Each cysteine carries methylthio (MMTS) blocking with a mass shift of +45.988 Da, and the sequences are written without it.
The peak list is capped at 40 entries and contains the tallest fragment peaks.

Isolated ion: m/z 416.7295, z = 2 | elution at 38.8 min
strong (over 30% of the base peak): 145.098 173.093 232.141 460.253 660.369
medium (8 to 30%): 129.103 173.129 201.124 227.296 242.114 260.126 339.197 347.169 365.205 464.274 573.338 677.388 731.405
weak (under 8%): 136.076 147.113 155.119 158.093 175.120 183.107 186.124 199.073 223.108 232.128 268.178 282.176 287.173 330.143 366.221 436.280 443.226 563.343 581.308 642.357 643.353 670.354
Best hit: TASIIDGR (confidence 0.99)
Mods: none
Elemental formula: C34H61N11O13
Matched intensity: 74%
Backbone bonds with an ion: 7 of 7
Measured neutral mass: 831.444 Da
Order not fixed by the main ion series: none
Fragment annotation: 175.12 y1 +R | 232.14 y2 +G | 347.17 y3 +D | 460.25 y4 +I | 573.34 y5 +I | 287.17 y5²⁺ | 660.37 y6 +S | 731.41 y7 +A | 173.09 b2 +TA | 260.13 b3 +S | 158.09 y1-NH3 | 330.14 y3-NH3 | 443.23 y4-NH3 | 642.36 y6-H2O | 242.11 b3-H2O | 145.10 a2 | 232.13 a3 | 173.13 internal-SI-CO | 201.12 internal-SI

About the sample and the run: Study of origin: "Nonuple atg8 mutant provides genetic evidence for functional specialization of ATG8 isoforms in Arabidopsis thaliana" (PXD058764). The sample analysed here came from Arabidopsis thaliana. Sample details: strain: Col-0; material: seedlings, 7-day-old; extract: streptavidin pull-down of biotinylated proteins, on-bead trypsin digest. The peptides result from digestion with trypsin. Instrument: Orbitrap Exploris 480 (fragmentation by HCD).